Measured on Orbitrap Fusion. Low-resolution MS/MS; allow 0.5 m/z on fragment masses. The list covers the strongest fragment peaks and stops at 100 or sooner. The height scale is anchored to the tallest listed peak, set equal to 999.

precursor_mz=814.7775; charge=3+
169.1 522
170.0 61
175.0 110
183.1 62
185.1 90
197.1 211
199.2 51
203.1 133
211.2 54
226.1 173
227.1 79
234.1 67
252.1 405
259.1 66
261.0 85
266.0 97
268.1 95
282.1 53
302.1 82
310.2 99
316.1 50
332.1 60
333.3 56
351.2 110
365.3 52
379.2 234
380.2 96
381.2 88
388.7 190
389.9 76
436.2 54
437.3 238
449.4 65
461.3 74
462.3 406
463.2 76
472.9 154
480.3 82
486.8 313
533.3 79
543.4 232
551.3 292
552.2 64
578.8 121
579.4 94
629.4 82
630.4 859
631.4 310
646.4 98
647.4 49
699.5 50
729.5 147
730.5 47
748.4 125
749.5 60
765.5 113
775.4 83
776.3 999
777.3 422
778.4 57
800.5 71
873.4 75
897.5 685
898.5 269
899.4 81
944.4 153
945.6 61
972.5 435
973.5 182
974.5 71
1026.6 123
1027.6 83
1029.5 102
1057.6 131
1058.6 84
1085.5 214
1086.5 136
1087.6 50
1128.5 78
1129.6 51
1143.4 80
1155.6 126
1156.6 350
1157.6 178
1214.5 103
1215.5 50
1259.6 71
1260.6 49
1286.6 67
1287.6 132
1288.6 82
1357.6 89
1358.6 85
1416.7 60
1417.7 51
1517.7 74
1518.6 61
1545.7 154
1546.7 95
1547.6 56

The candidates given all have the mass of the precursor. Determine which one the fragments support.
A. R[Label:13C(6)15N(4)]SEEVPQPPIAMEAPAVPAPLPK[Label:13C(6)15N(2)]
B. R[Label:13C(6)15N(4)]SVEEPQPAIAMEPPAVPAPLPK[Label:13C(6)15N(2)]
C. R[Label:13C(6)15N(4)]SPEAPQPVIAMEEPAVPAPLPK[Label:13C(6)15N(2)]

Answer: C, R[Label:13C(6)15N(4)]SPEAPQPVIAMEEPAVPAPLPK[Label:13C(6)15N(2)]. Tally of matched b and y ions: 14 for A, 12 for B and 31 for C.

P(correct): 0.99
Assignments:
b7 776.3
y6 630.4
y9 897.5
b9 972.5
b7 M+1 777.3
y4 462.3
y2 252.1
b11 1156.6
b9²⁺ 486.8
y6 M+1 631.4
b5 551.3
y9 M+1 898.5
b8²⁺ 437.3
b10²⁺ 543.4
b10 1085.5
b7²⁺ 388.7
b9 M+1 973.5
b11 M+1 1157.6
a2 226.1
b14 1545.7
a9 944.4
y7 729.5
b10 M+1 1086.5
b12 1287.6
a10 1057.6
y11 1155.6
a7 748.4
y10 1026.6
b11²⁺ or y11²⁺ 578.8
b3 351.2
b14 M+1 1546.7
y13 1357.6
y13 M+1 1358.6
y10 M+1 1027.6
b4 480.3
b12 M+1 1288.6
y5 533.3
b8 873.4
y8 800.5
y2-H2O 234.1
y12 1286.6
y9²⁺ 449.4
b5 M+1 552.2
y3²⁺ 183.1
b13 1416.7
b13 M+1 1417.7
y7 M+1 730.5